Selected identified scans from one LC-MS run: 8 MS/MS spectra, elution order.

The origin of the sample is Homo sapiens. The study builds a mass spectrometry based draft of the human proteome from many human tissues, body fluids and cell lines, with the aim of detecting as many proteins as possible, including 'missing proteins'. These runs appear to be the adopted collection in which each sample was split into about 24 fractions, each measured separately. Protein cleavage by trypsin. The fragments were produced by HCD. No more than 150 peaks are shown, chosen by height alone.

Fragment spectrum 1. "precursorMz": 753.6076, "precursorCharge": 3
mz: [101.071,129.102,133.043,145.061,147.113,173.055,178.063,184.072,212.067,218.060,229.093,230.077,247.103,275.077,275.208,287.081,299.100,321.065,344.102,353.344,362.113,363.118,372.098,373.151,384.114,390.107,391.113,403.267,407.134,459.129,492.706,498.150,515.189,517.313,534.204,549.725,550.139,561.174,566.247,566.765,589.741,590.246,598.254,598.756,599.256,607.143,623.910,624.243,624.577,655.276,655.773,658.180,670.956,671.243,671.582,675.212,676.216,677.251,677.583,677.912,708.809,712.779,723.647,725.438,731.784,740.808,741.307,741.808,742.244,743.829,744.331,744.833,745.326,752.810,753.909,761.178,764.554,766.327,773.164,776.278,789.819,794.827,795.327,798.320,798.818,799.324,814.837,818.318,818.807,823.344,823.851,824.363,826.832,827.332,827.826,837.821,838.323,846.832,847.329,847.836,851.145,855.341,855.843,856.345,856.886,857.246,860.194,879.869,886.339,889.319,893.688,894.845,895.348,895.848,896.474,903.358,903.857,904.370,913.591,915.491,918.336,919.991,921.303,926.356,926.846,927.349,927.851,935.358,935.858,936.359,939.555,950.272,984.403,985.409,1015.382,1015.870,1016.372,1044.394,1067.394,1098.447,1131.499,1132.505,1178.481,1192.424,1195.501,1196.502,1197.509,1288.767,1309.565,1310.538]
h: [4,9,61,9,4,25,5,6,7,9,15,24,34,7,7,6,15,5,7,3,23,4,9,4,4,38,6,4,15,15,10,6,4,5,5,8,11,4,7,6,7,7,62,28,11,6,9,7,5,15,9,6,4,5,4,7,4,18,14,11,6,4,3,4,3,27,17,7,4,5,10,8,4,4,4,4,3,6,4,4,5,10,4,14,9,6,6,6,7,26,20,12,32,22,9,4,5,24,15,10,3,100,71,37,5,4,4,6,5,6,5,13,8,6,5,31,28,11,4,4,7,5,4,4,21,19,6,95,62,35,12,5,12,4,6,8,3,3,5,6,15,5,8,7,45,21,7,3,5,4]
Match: DGGC(+57.02)C(+57.02)GGDGNNPNC(+57.02)C(+57.02)M(+15.99)NQKK
Estimated probability: 0.99
Alternative assignments: none close
Peak labels: y1 = 147.11, y2 = 275.21, y3 = 403.27, y4 = 517.31, y7 = 984.40, y7++ = 492.71, y8 = 1098.45, y8++ = 549.73, y9 = 1195.50, y9++ = 598.25, y10++ = 655.28, y12++ = 740.81, y13++ = 798.32, y14++ = 826.83, y15++ = 855.34, y16++ = 935.36, y17++ = 1015.38, y17+++ = 677.25, b2 = 173.06, b3 = 230.08, b4 = 390.11, b5 = 550.14, b10 = 950.27, y1-H2O = 129.10, y9-CH4SO = 1131.50, y9-NH3 = 1178.48, y9-NH3++ = 589.74, y12-CH4SO++ = 708.81, y13-CH4SO++ = 766.33, y14-CH4SO++ = 794.83, y14-NH3++ = 818.32, y15-CH4SO++ = 823.34, y15-NH3++ = 846.83, y16-CH4SO++ = 903.36, y16-H2O++ = 926.36, y16-NH3++ = 926.85, b3-H2O = 212.07, b4-H2O = 372.10, a2 = 145.06, a4 = 362.11, int. GC(+57.02) = 218.06, int. NN = 229.09, Imm-Q = 101.07, Imm-C(cam) = 133.04, a4 13C = 363.12, b4 13C = 391.11, y9-NH3++ 13C = 590.25, y9++ 13C = 598.76, y9++ 13C2 = 599.26, y10++ 13C = 655.77, y17+++ 13C = 677.58, y17+++ 13C2 = 677.91, y12++ 13C = 741.31, y12++ 13C2 = 741.81, y14-CH4SO++ 13C = 795.33, y13++ 13C = 798.82, y13++ 13C2 = 799.32, y15-CH4SO++ 13C = 823.85, y14++ 13C = 827.33, y15-NH3++ 13C = 847.33, y15-NH3++ 13C2 = 847.84, y15++ 13C = 855.84, y15++ 13C2 = 856.35, y16-CH4SO++ 13C = 903.86, y16-NH3++ 13C = 927.35, y16-NH3++ 13C2 = 927.85, y16++ 13C = 935.86, y16++ 13C2 = 936.36, y7 13C = 985.41, y9-CH4SO 13C = 1132.51, y9 13C = 1196.50, y9 13C2 = 1197.51

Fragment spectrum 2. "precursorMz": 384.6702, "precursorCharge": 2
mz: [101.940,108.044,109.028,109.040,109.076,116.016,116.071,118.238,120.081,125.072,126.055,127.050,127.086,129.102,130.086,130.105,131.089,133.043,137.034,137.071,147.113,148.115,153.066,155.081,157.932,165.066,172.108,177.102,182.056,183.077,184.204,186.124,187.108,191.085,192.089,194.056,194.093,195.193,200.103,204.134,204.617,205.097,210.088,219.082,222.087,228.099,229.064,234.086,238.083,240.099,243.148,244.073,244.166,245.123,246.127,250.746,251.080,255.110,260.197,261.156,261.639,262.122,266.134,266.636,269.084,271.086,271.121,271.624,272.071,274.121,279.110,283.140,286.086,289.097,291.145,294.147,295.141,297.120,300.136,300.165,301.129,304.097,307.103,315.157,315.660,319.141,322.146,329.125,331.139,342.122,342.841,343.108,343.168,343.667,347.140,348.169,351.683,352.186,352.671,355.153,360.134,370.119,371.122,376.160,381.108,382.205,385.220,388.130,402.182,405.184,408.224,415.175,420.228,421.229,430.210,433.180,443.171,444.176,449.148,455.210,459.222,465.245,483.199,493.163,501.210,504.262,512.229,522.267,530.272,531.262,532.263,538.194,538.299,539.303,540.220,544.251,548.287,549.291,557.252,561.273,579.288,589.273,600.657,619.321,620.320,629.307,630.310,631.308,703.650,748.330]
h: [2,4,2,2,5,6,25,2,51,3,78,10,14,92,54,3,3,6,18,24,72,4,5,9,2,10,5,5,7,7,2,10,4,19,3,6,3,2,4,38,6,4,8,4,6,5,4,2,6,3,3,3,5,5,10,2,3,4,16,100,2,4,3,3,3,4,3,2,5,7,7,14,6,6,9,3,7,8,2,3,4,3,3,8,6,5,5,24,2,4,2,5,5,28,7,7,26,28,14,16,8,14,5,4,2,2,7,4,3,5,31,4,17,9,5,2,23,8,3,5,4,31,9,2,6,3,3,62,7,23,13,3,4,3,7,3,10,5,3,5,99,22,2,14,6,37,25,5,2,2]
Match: (+42.01)-M(+15.99)GGGFGGK
Estimated probability: 0.99
Alternative assignments: none close
Peak labels: y1 = 147.11, y2 = 204.13, y3 = 261.16, y4 = 408.22, y4++ = 204.62, y5 = 465.25, y6 = 522.27, y6++ = 261.64, y7 = 579.29, b3 = 304.10, y1-H2O = 129.10, y1-NH3 = 130.09, y2-H2O = 186.12, y2-NH3 = 187.11, b2-CH4SO = 183.08, b2-H2O = 229.06, b3-CH4SO = 240.10, b3-H2O = 286.09, b4-CH4SO = 297.12, b4-H2O = 343.11, b6-CH4SO = 501.21, a2 = 219.08, parent-CH4SO++ = 352.67, parent-NH3++ = 376.16, int. GGGF = 319.14, Imm-F = 120.08, y1-H2O 13C = 130.11, y1-NH3 13C = 131.09, y1 13C = 148.12

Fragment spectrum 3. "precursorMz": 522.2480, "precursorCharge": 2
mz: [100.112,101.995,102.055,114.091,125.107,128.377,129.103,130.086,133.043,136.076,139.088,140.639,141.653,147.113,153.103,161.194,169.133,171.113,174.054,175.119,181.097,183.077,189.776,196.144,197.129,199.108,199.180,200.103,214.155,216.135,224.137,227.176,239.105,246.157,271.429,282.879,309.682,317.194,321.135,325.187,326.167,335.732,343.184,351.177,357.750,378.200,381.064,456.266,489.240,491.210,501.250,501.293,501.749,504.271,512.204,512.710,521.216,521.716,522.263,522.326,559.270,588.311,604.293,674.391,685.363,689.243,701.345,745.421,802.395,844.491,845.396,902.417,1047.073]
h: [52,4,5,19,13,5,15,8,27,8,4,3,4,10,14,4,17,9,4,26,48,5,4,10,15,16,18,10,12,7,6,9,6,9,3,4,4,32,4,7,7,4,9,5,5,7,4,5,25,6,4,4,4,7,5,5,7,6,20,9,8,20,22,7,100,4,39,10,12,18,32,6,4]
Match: (+42.01)-VGC(+57.02)PVGDAAR
Estimated probability: 0.99
Alternative assignments: none close
Peak labels: y1 = 175.12, y2 = 246.16, y3 = 317.19, y5 = 489.24, y6 = 588.31, y7 = 685.36, y7++ = 343.18, y8 = 845.40, y9 = 902.42, b2 = 199.11, b2-H2O = 181.10, a1 = 114.09, a2 = 171.11, int. PV-CO = 169.13, int. PV = 197.13, Imm-C(cam) = 133.04

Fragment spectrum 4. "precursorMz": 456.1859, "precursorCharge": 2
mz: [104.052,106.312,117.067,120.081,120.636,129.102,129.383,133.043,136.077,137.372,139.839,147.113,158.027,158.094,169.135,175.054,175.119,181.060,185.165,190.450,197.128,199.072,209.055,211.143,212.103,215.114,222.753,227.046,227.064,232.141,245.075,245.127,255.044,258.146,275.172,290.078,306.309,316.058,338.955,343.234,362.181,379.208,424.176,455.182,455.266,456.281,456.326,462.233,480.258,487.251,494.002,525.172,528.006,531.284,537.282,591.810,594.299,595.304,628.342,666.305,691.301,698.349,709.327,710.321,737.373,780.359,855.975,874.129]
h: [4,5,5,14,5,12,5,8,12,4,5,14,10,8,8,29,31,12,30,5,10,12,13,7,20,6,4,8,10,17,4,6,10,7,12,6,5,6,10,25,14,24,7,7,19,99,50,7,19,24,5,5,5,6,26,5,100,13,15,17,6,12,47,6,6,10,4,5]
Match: (+42.01)-C(+57.02)DGGTFGR
Estimated probability: 0.99
Alternative assignments: none close
Peak labels: y1 = 175.12, y2 = 232.14, y3 = 379.21, y4 = 480.26, y5 = 537.28, y6 = 594.30, y7 = 709.33, y1-NH3 = 158.09, y2-NH3 = 215.11, y3-NH3 = 362.18, a1 = 175.05, a2 = 290.08, Imm-F = 120.08, Imm-C(cam) = 133.04, y6 13C = 595.30

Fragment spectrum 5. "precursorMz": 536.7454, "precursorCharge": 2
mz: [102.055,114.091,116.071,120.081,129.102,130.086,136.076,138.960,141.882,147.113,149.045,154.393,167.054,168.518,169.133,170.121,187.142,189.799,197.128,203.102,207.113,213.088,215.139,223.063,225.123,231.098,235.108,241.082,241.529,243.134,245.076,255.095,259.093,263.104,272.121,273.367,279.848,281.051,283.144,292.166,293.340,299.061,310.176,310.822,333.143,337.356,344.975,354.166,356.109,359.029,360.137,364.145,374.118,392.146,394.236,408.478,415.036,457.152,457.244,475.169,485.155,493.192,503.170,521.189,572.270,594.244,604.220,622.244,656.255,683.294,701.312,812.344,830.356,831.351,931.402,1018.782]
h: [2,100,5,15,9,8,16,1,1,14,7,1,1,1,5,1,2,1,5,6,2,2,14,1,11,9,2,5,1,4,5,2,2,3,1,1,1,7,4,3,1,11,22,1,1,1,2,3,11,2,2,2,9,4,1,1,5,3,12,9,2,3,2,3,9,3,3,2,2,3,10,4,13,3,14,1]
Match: (+42.01)-VTEEDFYK
Estimated probability: 0.99
Alternative assignments: none close
Peak labels: y1 = 147.11, y2 = 310.18, y3 = 457.24, y4 = 572.27, y5 = 701.31, y6 = 830.36, y7 = 931.40, b2 = 243.13, y1-H2O = 129.10, y1-NH3 = 130.09, y2-H2O = 292.17, y6-H2O = 812.34, b2-H2O = 225.12, b3-H2O = 354.17, a1 = 114.09, a2 = 215.14, int. TE-CO = 203.10, int. TE-H2O = 213.09, int. TE = 231.10, int. DF-CO = 235.11, int. EE-H2O = 241.08, int. ED = 245.08, int. EE = 259.09, int. DF = 263.10, int. EED-H2O = 356.11, int. TEE = 360.14, int. EED = 374.12, int. EDF = 392.15, int. TEED = 475.17, int. EEDF = 521.19, Imm-E = 102.06, Imm-F = 120.08, Imm-Y = 136.08

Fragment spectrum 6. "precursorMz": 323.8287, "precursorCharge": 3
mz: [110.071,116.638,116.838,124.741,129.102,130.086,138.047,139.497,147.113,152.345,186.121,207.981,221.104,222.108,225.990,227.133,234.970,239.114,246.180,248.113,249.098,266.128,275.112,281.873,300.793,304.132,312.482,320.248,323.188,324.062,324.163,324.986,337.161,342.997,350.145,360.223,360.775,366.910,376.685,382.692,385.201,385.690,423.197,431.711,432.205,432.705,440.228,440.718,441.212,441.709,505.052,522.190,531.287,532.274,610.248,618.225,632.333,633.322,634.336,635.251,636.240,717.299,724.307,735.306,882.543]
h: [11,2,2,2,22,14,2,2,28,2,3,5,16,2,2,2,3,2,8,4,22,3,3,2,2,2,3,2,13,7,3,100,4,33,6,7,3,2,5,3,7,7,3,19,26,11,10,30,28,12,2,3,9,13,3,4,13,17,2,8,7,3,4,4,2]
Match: AQHTGN(+0.98)NVK
Estimated probability: 0.90
Alternative assignments: none close
Peak labels: y1 = 147.11, y2 = 246.18, y3 = 360.22, y5 = 532.27, y6 = 633.32, y7++ = 385.69, b3 = 337.16, b6 = 610.25, b7 = 724.31, y1-H2O = 129.10, y1-NH3 = 130.09, y7-H2O++ = 376.69, y8-H2O++ = 440.72, y8-NH3++ = 441.21, b5-H2O++ = 239.11, Imm-H = 110.07

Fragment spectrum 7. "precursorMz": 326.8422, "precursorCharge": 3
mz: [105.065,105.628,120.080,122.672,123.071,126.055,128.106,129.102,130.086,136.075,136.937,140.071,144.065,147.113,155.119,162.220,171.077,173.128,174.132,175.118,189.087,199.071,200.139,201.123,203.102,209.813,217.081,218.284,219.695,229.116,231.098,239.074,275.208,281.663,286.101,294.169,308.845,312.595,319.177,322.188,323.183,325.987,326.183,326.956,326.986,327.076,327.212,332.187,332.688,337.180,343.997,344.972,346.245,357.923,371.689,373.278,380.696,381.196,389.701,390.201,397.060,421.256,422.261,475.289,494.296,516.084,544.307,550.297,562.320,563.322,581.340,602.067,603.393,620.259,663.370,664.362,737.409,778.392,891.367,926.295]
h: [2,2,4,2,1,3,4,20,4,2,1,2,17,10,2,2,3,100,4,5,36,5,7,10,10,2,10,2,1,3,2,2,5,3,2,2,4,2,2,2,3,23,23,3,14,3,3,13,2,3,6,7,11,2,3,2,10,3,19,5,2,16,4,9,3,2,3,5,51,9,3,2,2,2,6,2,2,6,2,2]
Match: SIDTSEAKK
Estimated probability: 0.99
Alternative assignments: none close
Peak labels: y1 = 147.11, y2 = 275.21, y3 = 346.25, y4 = 475.29, y5 = 562.32, y5++ = 281.66, y6 = 663.37, y6++ = 332.19, y7 = 778.39, y7++ = 389.70, b2 = 201.12, y1-H2O = 129.10, y1-NH3 = 130.09, y5-H2O = 544.31, y6-H2O++ = 323.18, y7-H2O++ = 380.70, a2 = 173.13, int. TS-H2O = 171.08, int. TS = 189.09, int. DT-H2O = 199.07, int. AK = 200.14, int. DT = 217.08, int. ID = 229.12, a2 13C = 174.13, y6++ 13C = 332.69, y7-H2O++ 13C = 381.20, y7++ 13C = 390.20, y5 13C = 563.32

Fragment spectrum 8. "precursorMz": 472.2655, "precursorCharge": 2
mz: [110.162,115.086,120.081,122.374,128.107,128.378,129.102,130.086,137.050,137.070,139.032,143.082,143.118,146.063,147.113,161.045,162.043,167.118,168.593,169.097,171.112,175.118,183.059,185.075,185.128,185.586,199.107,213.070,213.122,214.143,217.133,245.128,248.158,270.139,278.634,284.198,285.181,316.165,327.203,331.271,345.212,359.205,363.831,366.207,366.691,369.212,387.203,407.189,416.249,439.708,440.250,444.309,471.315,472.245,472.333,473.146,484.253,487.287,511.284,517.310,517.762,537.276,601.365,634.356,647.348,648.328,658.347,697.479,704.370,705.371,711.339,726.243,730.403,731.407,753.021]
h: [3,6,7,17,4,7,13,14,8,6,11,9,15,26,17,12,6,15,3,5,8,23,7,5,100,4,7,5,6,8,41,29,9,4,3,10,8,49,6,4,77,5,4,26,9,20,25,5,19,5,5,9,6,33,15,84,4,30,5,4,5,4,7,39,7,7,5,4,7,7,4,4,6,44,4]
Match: (+42.01)-GIPFAAPTK
Estimated probability: 0.99
Alternative assignments: none close
Peak labels: y1 = 147.11, y2 = 248.16, y3 = 345.21, y4 = 416.25, y5 = 487.29, y6 = 634.36, y7 = 731.41, y7++ = 366.21, b2 = 213.12, y1-H2O = 129.10, y1-NH3 = 130.09, y3-H2O = 327.20, a2 = 185.13, int. AA-CO = 115.09, int. AA = 143.08, int. AP = 169.10, int. PT-CO = 171.11, int. PT = 199.11, int. PF-CO = 217.13, int. PF = 245.13, int. PFA = 316.17, int. PFAA = 387.20, int. PFAAP = 484.25, Imm-F = 120.08